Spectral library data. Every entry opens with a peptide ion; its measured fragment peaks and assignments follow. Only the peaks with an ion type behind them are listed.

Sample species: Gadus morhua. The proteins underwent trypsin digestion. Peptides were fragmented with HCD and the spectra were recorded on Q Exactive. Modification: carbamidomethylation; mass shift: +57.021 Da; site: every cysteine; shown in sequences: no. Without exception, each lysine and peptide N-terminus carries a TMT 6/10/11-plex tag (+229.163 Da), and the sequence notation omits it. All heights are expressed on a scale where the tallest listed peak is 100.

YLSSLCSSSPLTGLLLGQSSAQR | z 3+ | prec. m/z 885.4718
133.043,21 [imm C(cam)]
136.076,21 [imm Y]
175.119,26 [y1+]
183.149,30 [int(PL-CO)]
211.144,23 [int(PL)]
230.170,73 [intact tag]
272.160,7 [int(LTG)]
294.181,21 [int(PLT-H2O)]
312.192,12 [int(PLT)]
369.213,9 [int(PLTG)]
374.215,8 [y3+]
393.234,13 [b1+]
461.246,11 [y4+]
506.318,13 [b2+]
548.279,15 [y5+]
593.350,12 [b3+]
662.371,12 [b4-H2O+]
676.338,13 [y6+]
680.382,32 [b4+]
733.359,100 [y7+]
775.456,8 [b5-H2O+]
793.467,49 [b5+]
846.444,57 [y8+]
953.496,26 [b6+]
959.527,30 [y9+]
1040.530,17 [b7+]
1072.612,10 [y10+]
1109.550,13 [b8-H2O+]
1127.562,13 [b8+]
1129.633,27 [y11+]
1186.598,8 [a9+]
1196.581,26 [b9-H2O+]
1214.592,42 [b9+]
1230.679,16 [y12+]
1440.816,19 [y14+]
Match confidence: 99%

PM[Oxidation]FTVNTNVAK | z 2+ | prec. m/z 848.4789
120.081,3 [imm F]
230.170,33 [intact tag]
376.275,14 [y1+]
410.260,5 [b2-CH4SO+]
447.312,11 [y2+]
546.381,3 [y3+]
557.328,3 [b3-CH4SO+]
658.376,5 [b4-CH4SO+]
660.422,5 [y4+]
722.374,2 [b4+]
757.445,5 [b5-CH4SO+]
761.471,4 [y5+]
816.479,100 [precursor-CH4SO++]
839.965,3 [precursor-NH3++]
871.485,3 [b6-CH4SO+]
875.514,9 [y6+]
974.582,9 [y7+]
1075.629,6 [y8+]
1086.576,6 [b8-CH4SO+]
1185.644,5 [b9-CH4SO+]
1222.697,4 [y9+]
1256.684,5 [b10-CH4SO+]
Match confidence: 99%

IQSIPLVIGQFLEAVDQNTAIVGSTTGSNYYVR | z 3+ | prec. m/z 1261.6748
175.119,17 [y1+]
186.087,6 [int(GQ)]
211.144,4 [int(IP)]
216.098,5 [int(QS)]
230.170,4 [intact tag]
233.165,5 [int(FL-CO)]
261.159,5 [int(FL)]
274.187,6 [y2+]
299.171,12 [int(IGQ)]
310.212,6 [int(PLV)]
333.155,7 [int(GQF)]
343.254,8 [b1+]
437.250,10 [y3+]
441.173,4 [int(NYY)]
471.312,11 [b2+]
540.334,5 [b3-H2O+]
558.344,34 [b3+]
600.313,7 [y4+]
608.376,7 [int(PLVIGQ)]
643.433,17 [a4+]
653.417,16 [b4-H2O+]
671.428,100 [b4+]
714.356,6 [y5+]
801.387,5 [y6+]
858.409,14 [y7+]
881.565,38 [b6+]
952.637,5 [a7+]
959.457,12 [y8+]
980.633,64 [b7+]
1060.504,10 [y9+]
1093.717,34 [b8+]
1147.536,11 [y10+]
1150.738,10 [b9+]
1204.557,63 [y11+]
1278.796,13 [b10+]
1303.625,43 [y12+]
1416.709,16 [y13+]
1425.865,8 [b11+]
1487.747,12 [y14+]
1588.794,7 [y15+]
1589.797,8 [y15+ 13C]
1667.992,4 [b13+]
1668.993,7 [b13+ 13C]
1702.835,7 [y16+]
1739.028,4 [b14+]
1945.922,7 [y18+]
Match confidence: 99%